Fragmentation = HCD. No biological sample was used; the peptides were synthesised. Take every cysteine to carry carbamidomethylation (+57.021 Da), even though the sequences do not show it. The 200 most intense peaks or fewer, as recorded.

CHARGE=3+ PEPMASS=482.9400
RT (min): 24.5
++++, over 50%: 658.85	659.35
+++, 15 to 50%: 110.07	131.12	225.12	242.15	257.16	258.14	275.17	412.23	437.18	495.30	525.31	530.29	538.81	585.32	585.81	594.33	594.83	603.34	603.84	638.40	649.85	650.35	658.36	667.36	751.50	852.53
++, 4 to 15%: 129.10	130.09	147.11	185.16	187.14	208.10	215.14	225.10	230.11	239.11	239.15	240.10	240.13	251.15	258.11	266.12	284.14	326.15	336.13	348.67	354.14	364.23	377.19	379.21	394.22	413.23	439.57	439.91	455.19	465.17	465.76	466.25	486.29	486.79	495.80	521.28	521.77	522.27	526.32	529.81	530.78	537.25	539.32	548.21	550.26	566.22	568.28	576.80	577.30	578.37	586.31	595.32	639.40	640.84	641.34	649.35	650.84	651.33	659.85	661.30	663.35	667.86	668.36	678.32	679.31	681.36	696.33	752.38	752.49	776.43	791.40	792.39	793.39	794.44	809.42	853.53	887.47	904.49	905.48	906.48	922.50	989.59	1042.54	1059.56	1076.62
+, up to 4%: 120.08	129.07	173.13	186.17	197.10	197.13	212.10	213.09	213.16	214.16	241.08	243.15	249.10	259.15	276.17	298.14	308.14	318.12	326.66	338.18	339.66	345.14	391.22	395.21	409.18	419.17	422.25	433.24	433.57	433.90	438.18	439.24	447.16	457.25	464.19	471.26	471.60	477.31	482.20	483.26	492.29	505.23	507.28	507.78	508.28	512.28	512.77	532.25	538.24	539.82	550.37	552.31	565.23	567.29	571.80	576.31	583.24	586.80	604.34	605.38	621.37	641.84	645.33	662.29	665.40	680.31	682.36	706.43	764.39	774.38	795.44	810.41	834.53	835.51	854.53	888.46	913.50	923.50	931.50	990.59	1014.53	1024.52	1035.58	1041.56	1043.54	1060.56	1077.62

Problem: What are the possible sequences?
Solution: LQESHTLLLHQK
Match confidence: 99%
Other possibilities: none

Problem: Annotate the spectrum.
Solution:
m/z 110.07: imm H
m/z 129.10: y1-H2O
m/z 130.09: y1-NH3
m/z 147.11: y1
m/z 187.14: internal TL-CO
m/z 197.10: internal SH-CO
m/z 197.13: internal TL-H2O
m/z 214.16: a2
m/z 215.14: internal TL
m/z 225.10: internal SH
m/z 225.12: b2-NH3
m/z 230.11: internal QE-CO
m/z 239.11: internal HT
m/z 240.10: internal QE-H2O
m/z 242.15: b2
m/z 243.15: b2+i
m/z 251.15: internal LH
m/z 257.16: y2-H2O
m/z 258.11: internal QE
m/z 258.14: y2-NH3
m/z 259.15: y2-NH3+i
m/z 266.12: internal HQ
m/z 275.17: y2
m/z 276.17: y2+i
m/z 298.14: b5^2
m/z 308.14: internal SHT-H2O
m/z 326.15: internal SHT
m/z 336.13: internal ESH-H2O
m/z 339.66: b6-H2O^2
m/z 345.14: internal QES
m/z 348.67: b6^2
m/z 354.14: internal ESH
m/z 364.23: internal LLH
m/z 379.21: internal LHQ
m/z 394.22: y3-H2O
m/z 395.21: y3-NH3
m/z 412.23: y3
m/z 413.23: y3+i
m/z 455.19: internal ESHT
m/z 482.20: internal QESH
m/z 486.29: y8-H2O^2
m/z 486.79: y8-H2O^2+i
m/z 492.29: internal LLHQ
m/z 495.30: y8^2
m/z 495.80: y8^2+i
m/z 525.31: y4
m/z 526.32: y4+i
m/z 529.81: y9-H2O^2
m/z 538.81: y9^2
m/z 539.32: y9^2+i
m/z 539.82: y9^2+2i
m/z 594.33: y10-H2O^2
m/z 594.83: y10-H2O^2+i
m/z 603.34: y10^2
m/z 603.84: y10^2+i
m/z 604.34: y10^2+2i
m/z 621.37: y5-NH3
m/z 638.40: y5
m/z 639.40: y5+i
m/z 658.36: y11-H2O^2
m/z 658.85: y11-NH3^2
m/z 659.35: y11-NH3^2+i
m/z 659.85: y11-NH3^2+2i
m/z 667.36: y11^2
m/z 667.86: y11^2+i
m/z 668.36: y11^2+2i
m/z 678.32: b6-H2O
m/z 679.31: b6-NH3
m/z 680.31: b6-NH3+i
m/z 696.33: b6
m/z 791.40: b7-H2O
m/z 792.39: b7-NH3
m/z 793.39: b7-NH3+i
m/z 809.42: b7
m/z 810.41: b7+i
m/z 835.51: y7-NH3
m/z 852.53: y7
m/z 853.53: y7+i
m/z 854.53: y7+2i
m/z 904.49: b8-H2O
m/z 905.48: b8-NH3
m/z 906.48: b8-NH3+i
m/z 922.50: b8
m/z 923.50: b8+i
m/z 989.59: y8
m/z 990.59: y8+i
m/z 1035.58: b9
m/z 1076.62: y9
m/z 1077.62: y9+i

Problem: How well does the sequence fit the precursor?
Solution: Calc. m/z 482.9403, error -0.6 ppm.

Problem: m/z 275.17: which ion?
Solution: Assignment for m/z 275.17: y2, i.e. the last 2 residues (QK), charge 1+.